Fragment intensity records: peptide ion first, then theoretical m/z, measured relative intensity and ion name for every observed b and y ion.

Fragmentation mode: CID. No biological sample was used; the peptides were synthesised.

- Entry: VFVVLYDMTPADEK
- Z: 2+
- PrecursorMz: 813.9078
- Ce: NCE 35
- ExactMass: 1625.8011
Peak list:
247.144;5 <b2>
276.155;3 <y2>
346.213;12 <b3>
391.182;5 <y3>
445.281;10 <b4>
462.219;2 <y4>
558.365;20 <b5>
559.272;100 <y5>
641.305;3 <y11^2+>
660.320;48 <y6>
690.839;6 <y12^2+>
721.428;22 <b6>
764.374;5 <y13^2+>
791.360;17 <y7>
836.455;7 <b7>
906.387;39 <y8>
967.496;23 <b8>
1068.543;49 <b9>
1069.451;97 <y9>
1165.596;3 <b10>
1182.535;25 <y10>
1236.633;3 <b11>
1281.603;13 <y11>
1351.660;4 <b12>
1380.672;3 <y12>
1480.703;4 <b13>

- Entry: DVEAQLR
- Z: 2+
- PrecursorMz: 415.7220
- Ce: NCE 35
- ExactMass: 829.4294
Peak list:
175.119;5 <y1>
215.103;40 <b2>
288.203;6 <y2>
308.674;4 <y5^2+>
344.145;13 <b3>
487.299;24 <y4>
543.241;4 <b5>
616.341;100 <y5>
656.325;3 <b6>

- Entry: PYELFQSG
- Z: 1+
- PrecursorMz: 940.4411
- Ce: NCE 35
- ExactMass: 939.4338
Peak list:
291.130;1 <y3>
390.166;33 <b3>
438.198;3 <y4>
503.250;51 <b4>
551.282;6 <y5>
650.318;68 <b5>
680.325;12 <y6>
778.377;100 <b6>
843.388;2 <y7>
865.409;50 <b7>

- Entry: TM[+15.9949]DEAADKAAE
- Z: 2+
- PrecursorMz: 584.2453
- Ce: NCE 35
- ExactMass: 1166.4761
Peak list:
219.098;32 <y2>
249.090;14 <b2>
290.135;4 <y3>
364.117;14 <b3>
418.230;16 <y4>
475.200;52 <b9^2+>
493.160;27 <b4>
510.719;91 <b10^2+>
533.257;36 <y5>
533.721;5 <y10^2+>
564.197;14 <b5>
604.294;25 <y6>
635.234;20 <b6>
675.331;36 <y7>
750.261;25 <b7>
804.373;25 <y8>
878.356;25 <b8>
919.400;88 <y9>
949.393;70 <b9>
1020.430;100 <b10>
1066.436;5 <y10>

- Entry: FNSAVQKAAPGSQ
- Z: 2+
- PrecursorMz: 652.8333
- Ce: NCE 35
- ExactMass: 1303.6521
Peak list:
234.108;2 <y2>
262.119;2 <b2>
388.183;69 <y4>
420.188;1 <b4>
423.727;1 <b8^2+>
459.220;6 <y5>
507.772;2 <b10^2+>
519.256;3 <b5>
522.278;2 <y11^2+>
530.257;2 <y6>
536.283;1 <b11^2+>
579.299;5 <y12^2+>
579.799;12 <b12^2+>
658.352;2 <y7>
775.410;3 <b7>
786.410;9 <y8>
846.447;9 <b8>
885.479;6 <y9>
917.484;100 <b9>
956.516;3 <y10>
1043.548;4 <y11>
1071.558;2 <b11>
1157.591;2 <y12>
1158.590;7 <b12>

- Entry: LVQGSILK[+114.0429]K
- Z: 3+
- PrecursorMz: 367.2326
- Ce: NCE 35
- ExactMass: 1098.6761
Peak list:
147.113;5 <y1>
213.160;66 <b2>
251.671;15 <y3^2+>
308.213;9 <y4^2+>
341.218;19 <b3>
351.729;4 <y5^2+>
380.240;46 <y6^2+>
389.251;40 <y2>
398.240;1 <b4>
444.269;100 <y7^2+>
477.293;2 <b8^2+>
485.272;20 <b5>
493.803;92 <y8^2+>
502.335;43 <y3>
598.356;11 <b6>
615.419;5 <y4>
702.451;1 <y5>
759.472;2 <y6>

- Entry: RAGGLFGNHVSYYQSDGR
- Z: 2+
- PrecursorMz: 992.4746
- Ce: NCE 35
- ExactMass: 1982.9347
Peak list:
342.188;7 <b4>
347.167;4 <y3>
548.786;4 <b11^2+>
562.258;4 <y5>
606.276;2 <y10^2+>
630.318;2 <b12^2+>
659.362;2 <b7>
663.297;4 <y11^2+>
691.808;4 <y12^2+>
725.321;13 <y6>
765.342;2 <y13^2+>
773.405;15 <b8>
775.879;4 <b14^2+>
819.395;13 <b15^2+>
821.884;7 <y14^2+>
850.395;4 <y15^2+>
876.908;13 <b16^2+>
878.906;15 <y16^2+>
888.385;9 <y7>
905.419;17 <b17^2+>
910.464;33 <b9>
914.424;9 <y17^2+>
975.417;70 <y8>
1009.533;17 <b10>
1074.485;11 <y9>
1096.565;4 <b11>
1211.544;9 <y10>
1259.628;9 <b12>
1325.587;4 <y11>
1382.608;13 <y12>
1422.691;7 <b13>
1529.677;7 <y13>
1550.750;7 <b14>
1752.809;100 <b16>
1756.804;13 <y16>
1809.830;13 <b17>
1827.841;15 <y17>

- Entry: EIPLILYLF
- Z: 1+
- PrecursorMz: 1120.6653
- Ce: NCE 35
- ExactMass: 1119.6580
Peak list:
453.271;2 <b4>
566.355;6 <b5>
668.402;2 <y5>
679.439;11 <b6>
842.502;69 <b7>
878.539;24 <y7>
955.586;100 <b8>

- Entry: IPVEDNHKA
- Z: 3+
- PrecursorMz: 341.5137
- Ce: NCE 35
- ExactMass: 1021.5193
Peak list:
211.144;1 <b2>
235.130;6 <y4^2+>
406.698;13 <y7^2+>
455.225;100 <y8^2+>
554.282;2 <b5>

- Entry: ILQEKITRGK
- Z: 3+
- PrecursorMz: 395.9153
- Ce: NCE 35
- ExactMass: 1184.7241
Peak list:
147.113;2 <y1>
227.175;13 <b2>
287.687;3 <y5^2+>
351.735;6 <y6^2+>
355.234;2 <b3>
416.256;8 <y7^2+>
461.283;4 <y4>
480.285;100 <y8^2+>
484.277;10 <b4>
520.317;4 <b9^2+>
536.827;94 <y9^2+>
574.367;3 <y5>

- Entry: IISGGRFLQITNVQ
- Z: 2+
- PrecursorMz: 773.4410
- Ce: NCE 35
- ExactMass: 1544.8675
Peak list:
246.145;5 <y2>
314.207;1 <b3>
360.188;3 <y3>
371.229;2 <b4>
428.250;5 <b5>
461.235;12 <y4>
543.327;3 <b10^2+>
574.320;8 <y5>
584.352;5 <b6>
588.330;2 <y10^2+>
593.851;3 <b11^2+>
616.841;4 <y11^2+>
650.872;20 <b12^2+>
660.357;10 <y12^2+>
700.406;100 <b13^2+>
702.378;14 <y6>
716.899;10 <y13^2+>
731.420;5 <b7>
815.462;3 <y7>
844.504;26 <b8>
962.531;2 <y8>
972.562;14 <b9>
1085.647;39 <b10>
1175.653;1 <y10>
1186.694;11 <b11>
1232.675;1 <y11>
1300.737;10 <b12>
1319.707;3 <y12>
1399.806;14 <b13>

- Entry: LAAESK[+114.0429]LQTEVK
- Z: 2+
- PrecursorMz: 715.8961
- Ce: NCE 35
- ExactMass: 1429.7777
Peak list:
246.181;18 <y2>
256.166;8 <b3>
357.693;9 <b6^2+>
359.211;7 <y6^2+>
375.224;23 <y3>
385.208;10 <b4>
414.235;3 <b7^2+>
472.240;12 <b5>
476.271;52 <y4>
478.264;2 <b8^2+>
480.280;5 <y7^2+>
523.796;32 <y8^2+>
588.317;19 <y9^2+>
593.309;6 <b10^2+>
604.330;44 <y5>
623.836;83 <y10^2+>
642.843;17 <b11^2+>
659.354;100 <y11^2+>
827.462;35 <b7>
955.521;36 <b8>
959.552;34 <y7>
1046.584;65 <y8>
1056.568;17 <b9>
1175.627;17 <y9>
1185.611;19 <b10>
1246.664;11 <y10>
1284.679;30 <b11>

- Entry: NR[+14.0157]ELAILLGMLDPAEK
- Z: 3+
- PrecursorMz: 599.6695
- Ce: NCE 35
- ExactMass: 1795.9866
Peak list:
276.155;2 <y2>
356.211;2 <b6^2+>
402.202;4 <y7^2+>
412.753;44 <b7^2+>
414.210;2 <b3>
430.713;2 <y8^2+>
444.245;38 <y4>
469.295;95 <b8^2+>
487.255;21 <y9^2+>
497.806;65 <b9^2+>
527.294;3 <b4>
543.797;8 <y10^2+>
559.272;93 <y5>
563.326;97 <b10^2+>
619.868;99 <b11^2+>
672.356;46 <y6>
677.382;68 <b12^2+>
692.399;2 <y13^2+>
711.415;13 <b6>
756.921;2 <y14^2+>
761.427;8 <b14^2+>
803.397;34 <y7>
824.499;35 <b7>
825.948;63 <b15^2+>
841.979;2 <y15^2+>
860.418;100 <y8>
937.583;4 <b8>
973.502;6 <y9>
994.604;5 <b9>
1125.645;4 <b10>